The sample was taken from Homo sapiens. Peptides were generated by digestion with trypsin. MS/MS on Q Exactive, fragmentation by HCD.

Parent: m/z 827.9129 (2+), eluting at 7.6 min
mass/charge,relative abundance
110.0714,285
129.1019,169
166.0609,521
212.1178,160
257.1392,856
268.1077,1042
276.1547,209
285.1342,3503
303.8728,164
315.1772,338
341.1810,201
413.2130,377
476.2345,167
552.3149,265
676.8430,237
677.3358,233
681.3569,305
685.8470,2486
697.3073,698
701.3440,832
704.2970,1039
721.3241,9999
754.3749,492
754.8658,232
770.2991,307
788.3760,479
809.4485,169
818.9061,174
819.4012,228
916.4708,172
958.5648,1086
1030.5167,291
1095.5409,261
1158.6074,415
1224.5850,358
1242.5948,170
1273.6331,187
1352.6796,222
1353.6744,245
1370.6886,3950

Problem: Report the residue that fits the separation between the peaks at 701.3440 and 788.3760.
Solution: The two peaks differ by 87.0320; this matches serine (S), residue mass 87.0320.

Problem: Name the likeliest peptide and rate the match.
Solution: FHPDKNKSPQAEEK
Certainty: 99%

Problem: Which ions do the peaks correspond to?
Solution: 110.07 -> immonium H, 129.10 -> y1-H2O, 257.14 -> a2, 276.15 -> y2, 285.13 -> b2, 341.18 -> int. PDK, 476.23 -> y4, 676.84 -> y12-H2O^2, 677.34 -> y12-NH3^2, 685.85 -> y12^2, 701.34 -> y6, 754.37 -> y13^2, 788.38 -> y7, 818.91 -> precursor-H2O^2, 819.40 -> precursor-NH3^2, 916.47 -> y8, 1030.52 -> y9, 1158.61 -> y10, 1273.63 -> y11, 1352.68 -> y12-H2O, 1353.67 -> y12-H2O iso1, 1370.69 -> y12

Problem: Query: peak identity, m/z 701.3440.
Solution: That peak, m/z 701.3440, is y6: the last 6 residues (PQAEEK), charge 1+.

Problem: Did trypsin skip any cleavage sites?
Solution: Missed cleavage count: 2; located after K5 and K7.